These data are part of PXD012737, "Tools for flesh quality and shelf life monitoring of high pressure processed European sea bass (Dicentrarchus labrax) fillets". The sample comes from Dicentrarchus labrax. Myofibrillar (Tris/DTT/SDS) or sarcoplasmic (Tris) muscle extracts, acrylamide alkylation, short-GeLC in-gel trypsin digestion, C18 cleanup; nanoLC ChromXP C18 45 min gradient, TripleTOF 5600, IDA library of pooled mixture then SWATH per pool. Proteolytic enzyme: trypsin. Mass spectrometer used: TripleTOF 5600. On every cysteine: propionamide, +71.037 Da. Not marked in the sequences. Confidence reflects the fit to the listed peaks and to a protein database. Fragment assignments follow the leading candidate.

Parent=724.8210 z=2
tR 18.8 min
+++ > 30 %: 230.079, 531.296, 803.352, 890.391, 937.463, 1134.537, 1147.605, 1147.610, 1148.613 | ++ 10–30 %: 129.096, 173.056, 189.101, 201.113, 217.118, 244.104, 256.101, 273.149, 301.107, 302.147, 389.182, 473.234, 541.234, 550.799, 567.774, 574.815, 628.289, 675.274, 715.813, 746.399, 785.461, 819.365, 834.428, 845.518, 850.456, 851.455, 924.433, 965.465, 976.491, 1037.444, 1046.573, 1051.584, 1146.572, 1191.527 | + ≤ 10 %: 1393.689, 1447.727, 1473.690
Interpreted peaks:
473.234: y3 +YYK
803.352: y7
890.391: y8 +S
1037.444: y9 +F
1191.527: y11 +GP
541.234: b6-18
715.813: precursor-18^2
302.147: internal GPF
389.182: internal GPFS
Possible sequences: {"AGEGPFSGASDYYK": "highly likely"}
Formula: C65H89N15O23; Theoretical neutral mass: 1447.6256 Da; Precursor error: +1.3 ppm; Explained intensity: 26%; Bonds covered: 5 of 13; Species: Dicentrarchus labrax; Precursor neutral mass: 1447.627 Da; Residues whose order the peaks leave open: A1-E3, G4-P5, G8-D11, Y12-K14